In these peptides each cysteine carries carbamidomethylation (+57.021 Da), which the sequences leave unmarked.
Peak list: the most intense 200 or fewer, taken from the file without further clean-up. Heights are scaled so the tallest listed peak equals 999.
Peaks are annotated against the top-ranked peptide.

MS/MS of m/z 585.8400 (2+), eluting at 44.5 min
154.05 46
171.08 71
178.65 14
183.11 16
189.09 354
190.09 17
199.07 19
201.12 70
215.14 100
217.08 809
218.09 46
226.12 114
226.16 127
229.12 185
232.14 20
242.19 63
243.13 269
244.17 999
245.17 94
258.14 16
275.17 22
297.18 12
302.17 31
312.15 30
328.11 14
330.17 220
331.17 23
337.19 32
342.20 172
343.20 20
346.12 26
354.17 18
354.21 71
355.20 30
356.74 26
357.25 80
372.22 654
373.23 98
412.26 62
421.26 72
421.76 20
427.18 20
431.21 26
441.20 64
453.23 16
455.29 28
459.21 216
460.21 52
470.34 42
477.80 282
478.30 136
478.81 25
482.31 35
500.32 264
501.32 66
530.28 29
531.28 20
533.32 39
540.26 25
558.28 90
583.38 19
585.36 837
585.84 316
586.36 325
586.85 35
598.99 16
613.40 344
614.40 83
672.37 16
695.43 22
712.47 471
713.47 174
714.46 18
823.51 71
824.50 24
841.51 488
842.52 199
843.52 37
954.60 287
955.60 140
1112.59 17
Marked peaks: a2 (189.09), a2 isotope (190.09), b2-18 (199.07), EV-28 internal (201.12), EL-28 internal (215.14), b2 (217.08), b2 isotope (218.09), PQ internal (226.12), KP internal (226.16), EV internal (229.12), IK internal (242.19), EL internal (243.13), y2-17 (258.14), y2 (275.17), a3 (302.17), b3-18 (312.15), b3 (330.17), b3 isotope (331.17), LEV internal (342.20), LEV internal isotope (343.20), y3-18 (354.21), y3-17 (355.20), y6^2 (356.74), y3 (372.22), y3 isotope (373.23), y7-18^2 (412.26), y7^2 (421.26), y7^2 isotope (421.76), a4 (431.21), b4-18 (441.20), LEVI internal (455.29), b4 (459.21), b4 isotope (460.21), y8^2 (477.80), y8^2 isotope (478.30), y8^2 2nd isotope (478.81), y4-18 (482.31), y4 (500.32), y4 isotope (501.32), a5 (530.28), a5 isotope (531.28), y9-18^2 (533.32), b5-18 (540.26), b5 (558.28), prec^2 (585.84), y5 (613.40), y5 isotope (614.40), y6 (712.47), y6 isotope (713.47), y7-18 (823.51), y7 (841.51), y7 isotope (842.52), y7 2nd isotope (843.52), y8 (954.60), y8 isotope (955.60)
Peptide matches: {"SELEVIKPQK": "confident"}
Modifications: none
Molecular formula: C52H91N13O17
Error: -0.1 ppm
Explained intensity: 73%
Cleavages seen: 7 of 9
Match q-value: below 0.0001
From protein: Acetolactate synthase small subunit (ilvH, O67703)
Residues: 8-17
Protein's organism: Aquifex aeolicus

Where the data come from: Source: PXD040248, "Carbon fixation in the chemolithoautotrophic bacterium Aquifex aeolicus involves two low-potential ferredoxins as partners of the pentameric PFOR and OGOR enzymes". Material from Aquifex aeolicus was analysed. The proteins had been digested by trypsin. These are HCD spectra acquired on Q Exactive.